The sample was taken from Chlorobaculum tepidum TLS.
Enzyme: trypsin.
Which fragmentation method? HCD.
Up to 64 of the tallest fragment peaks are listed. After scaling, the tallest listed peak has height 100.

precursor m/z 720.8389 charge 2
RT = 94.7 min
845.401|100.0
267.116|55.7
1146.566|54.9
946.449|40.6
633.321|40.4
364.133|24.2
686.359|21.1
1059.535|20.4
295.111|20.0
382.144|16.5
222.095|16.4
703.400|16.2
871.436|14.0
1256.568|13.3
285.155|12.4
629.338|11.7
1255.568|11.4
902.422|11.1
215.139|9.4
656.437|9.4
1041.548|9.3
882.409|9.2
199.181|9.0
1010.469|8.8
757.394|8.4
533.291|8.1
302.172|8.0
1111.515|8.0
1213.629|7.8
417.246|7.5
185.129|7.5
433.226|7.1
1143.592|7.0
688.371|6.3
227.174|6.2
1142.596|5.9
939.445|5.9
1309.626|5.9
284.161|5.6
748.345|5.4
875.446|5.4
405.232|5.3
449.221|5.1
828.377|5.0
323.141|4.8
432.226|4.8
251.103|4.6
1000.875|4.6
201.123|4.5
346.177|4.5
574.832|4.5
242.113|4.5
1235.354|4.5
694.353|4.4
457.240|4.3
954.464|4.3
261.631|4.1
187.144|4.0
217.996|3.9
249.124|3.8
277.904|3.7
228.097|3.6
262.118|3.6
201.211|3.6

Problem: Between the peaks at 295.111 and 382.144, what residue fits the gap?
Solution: The gap is 87.033, which matches serine (S), residue mass 87.032.

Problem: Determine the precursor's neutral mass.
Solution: Evaluating 2 × (m/z − 1.00728) gives 1439.663 Da.

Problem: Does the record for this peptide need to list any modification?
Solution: No.

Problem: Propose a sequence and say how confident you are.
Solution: MYSLTPDSEIER (99%)

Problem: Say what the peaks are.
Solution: 417.246 [y3], 633.321 [y5], 748.345 [y6], 845.401 [y7], 946.449 [y8], 1059.535 [y9], 1146.566 [y10], 1309.626 [y11], 295.111 [b2], 382.144 [b3], 828.377 [y7-17], 364.133 [b3-18], 267.116 [a2], 187.144 [int. LT-28], 201.123 [int. SL], 215.139 [int. LT], 251.103 [int. YS], 284.161 [int. SLT-18], 302.172 [int. SLT]

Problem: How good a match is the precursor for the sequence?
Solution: m/z (calc) = 720.8374; error = +2.1 ppm.

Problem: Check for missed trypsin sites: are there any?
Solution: Missed cleavages: none.

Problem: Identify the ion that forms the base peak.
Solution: m/z 845.401 corresponds to y7, i.e. the last 7 residues (PDSEIER), charge 1+.

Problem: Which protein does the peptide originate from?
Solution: Putative pyrophosphorylase ModD (modD, Q8KF78), residues 1 to 12.